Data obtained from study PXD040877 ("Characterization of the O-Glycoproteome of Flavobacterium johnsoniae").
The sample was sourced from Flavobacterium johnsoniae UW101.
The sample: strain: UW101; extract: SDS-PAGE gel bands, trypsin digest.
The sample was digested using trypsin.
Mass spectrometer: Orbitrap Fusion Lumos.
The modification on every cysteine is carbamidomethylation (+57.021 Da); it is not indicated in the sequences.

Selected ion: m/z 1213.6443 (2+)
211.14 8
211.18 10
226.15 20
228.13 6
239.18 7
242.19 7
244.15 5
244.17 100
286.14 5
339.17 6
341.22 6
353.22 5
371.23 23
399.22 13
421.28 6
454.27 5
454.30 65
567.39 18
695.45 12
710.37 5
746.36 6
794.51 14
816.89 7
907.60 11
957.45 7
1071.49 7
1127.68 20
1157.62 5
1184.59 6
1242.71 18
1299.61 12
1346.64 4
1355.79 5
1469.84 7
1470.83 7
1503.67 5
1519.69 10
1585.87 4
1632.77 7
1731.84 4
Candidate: IKELNEDDNLDGYIVQLPLPK - very high
Modifications: none; Elemental formula: C109H176N26O36; Protein match: Bifunctional protein FolD (folD, A5FNE3); Species: Flavobacterium johnsoniae; Observed mass: 2425.274 Da; Order taken from the database: I1-K2, L4-D8, G12-Y13, P18-L19, P20-K21
Peak identities:
211.14 → int. LP
226.15 → y2-18
228.13 → int. LN
242.19 → b2
244.17 → y2
286.14 → int. LDG
341.22 → int. IVQ
353.22 → b3-18
371.23 → b3
421.28 → int. LPLP
454.30 → y4
567.39 → y5
695.45 → y6
710.37 → b6-17
794.51 → y7
816.89 → b14(2+)
907.60 → y8
957.45 → b8
1071.49 → b9
1127.68 → y10
1184.59 → b10
1242.71 → y11
1299.61 → b11
1355.79 → y12
1469.84 → y13
1470.83 → y13 M+1
1519.69 → b13
1632.77 → b14
1731.84 → b15